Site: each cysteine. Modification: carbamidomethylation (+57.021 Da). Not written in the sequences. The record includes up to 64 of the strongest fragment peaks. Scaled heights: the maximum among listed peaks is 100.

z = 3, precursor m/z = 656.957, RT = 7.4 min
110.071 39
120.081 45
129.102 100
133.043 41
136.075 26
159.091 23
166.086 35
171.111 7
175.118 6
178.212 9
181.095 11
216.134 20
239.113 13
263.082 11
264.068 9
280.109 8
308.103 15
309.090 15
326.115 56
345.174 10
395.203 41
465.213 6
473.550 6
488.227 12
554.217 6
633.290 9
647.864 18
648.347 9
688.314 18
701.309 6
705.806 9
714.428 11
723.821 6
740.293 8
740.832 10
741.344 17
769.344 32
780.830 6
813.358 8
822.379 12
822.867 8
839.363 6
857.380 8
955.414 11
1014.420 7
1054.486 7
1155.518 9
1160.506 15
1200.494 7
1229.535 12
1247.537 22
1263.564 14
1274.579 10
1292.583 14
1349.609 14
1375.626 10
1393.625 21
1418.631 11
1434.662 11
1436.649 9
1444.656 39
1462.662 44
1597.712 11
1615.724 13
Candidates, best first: {"SKEESAHWVTHTSYCF": 0.99}
Molecular formula: C87H121N23O28S | Explained intensity: 52% | Cleavages seen: 11 of 15 | Precursor neutral mass: 1967.849 Da | Order not shown by the fragments: S1-K2, E4-H7
Marked peaks: y1 at 166.086, y2 at 326.115, y8 at 1014.420, y9 at 1200.494, b2 at 216.134, b3 at 345.174, b7 at 769.344, b8 at 955.414, b9 at 1054.486, b10 at 1155.518, b11 at 1292.583, b12 at 1393.625, b13^2 at 740.832, b14^2 at 822.379, y2-18 at 308.103, b11-18 at 1274.579, b12-18 at 1375.626, b12-18^2 at 688.314, b13-18 at 1462.662, b14-18^2 at 813.358, a7 at 741.344, int. TH at 239.113, imm. H at 110.071, imm. F at 120.081, imm. C(cam) at 133.043, imm. Y at 136.075, imm. W at 159.091

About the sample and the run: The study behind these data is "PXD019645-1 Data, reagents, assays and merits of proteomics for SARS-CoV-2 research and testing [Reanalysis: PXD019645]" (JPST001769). The proteins were cleaved with trypsin. The instrument in this experiment was Orbitrap Fusion Lumos.